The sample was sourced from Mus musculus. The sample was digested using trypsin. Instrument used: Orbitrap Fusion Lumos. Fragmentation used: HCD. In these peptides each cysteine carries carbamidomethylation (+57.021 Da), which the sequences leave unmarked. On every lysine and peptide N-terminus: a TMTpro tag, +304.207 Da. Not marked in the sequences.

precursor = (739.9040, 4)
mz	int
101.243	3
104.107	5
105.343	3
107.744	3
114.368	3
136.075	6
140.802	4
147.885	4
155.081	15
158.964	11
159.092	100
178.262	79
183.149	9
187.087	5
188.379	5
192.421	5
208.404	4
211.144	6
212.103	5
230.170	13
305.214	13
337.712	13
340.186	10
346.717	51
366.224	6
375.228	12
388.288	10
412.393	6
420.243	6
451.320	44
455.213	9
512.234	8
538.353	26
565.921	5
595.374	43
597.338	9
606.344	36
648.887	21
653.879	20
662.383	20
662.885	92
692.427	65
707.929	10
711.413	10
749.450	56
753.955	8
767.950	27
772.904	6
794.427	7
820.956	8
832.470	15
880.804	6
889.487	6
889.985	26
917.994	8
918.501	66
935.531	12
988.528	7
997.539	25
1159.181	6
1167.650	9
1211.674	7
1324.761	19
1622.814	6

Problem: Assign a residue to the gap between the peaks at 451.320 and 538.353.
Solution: Observed difference: 87.033. Matching residue: serine (S). Residue mass: 87.032.

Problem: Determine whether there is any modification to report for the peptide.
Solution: No, none.

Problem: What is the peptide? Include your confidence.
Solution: DKEETLPLEDGWWGPGSK, probability 0.99

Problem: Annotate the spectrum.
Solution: 155.081 (int. GP); 159.092 (imm(W)); 183.149 (int. LP-CO); 211.144 (int. LP); 212.103 (int. GPG); 305.214 (intact tag); 337.712 (y4-H2O++); 340.186 (int. PLE); 346.717 (y4++); 366.224 (y5-H2O++); 375.228 (y5++); 420.243 (b1); 451.320 (y1); 455.213 (int. PLED); 512.234 (int. PLEDG); 538.353 (y2); 595.374 (y3); 597.338 (b5-H2O++); 606.344 (b5++); 653.879 (b6-H2O++); 662.885 (b6++); 692.427 (y4); 711.413 (b7++); 749.450 (y5); 767.950 (b8++); 832.470 (b9++); 889.985 (b10++); 918.501 (b11++); 935.531 (y6); 1211.674 (b5); 1324.761 (b6)

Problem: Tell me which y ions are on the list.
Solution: y1, y2, y3, y4, y5 and y6.

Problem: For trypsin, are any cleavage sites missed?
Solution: It contains 1, located after K2.

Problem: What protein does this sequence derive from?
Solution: Epoxide hydrolase 1 (Ephx1, Q9D379), residues 22 to 39.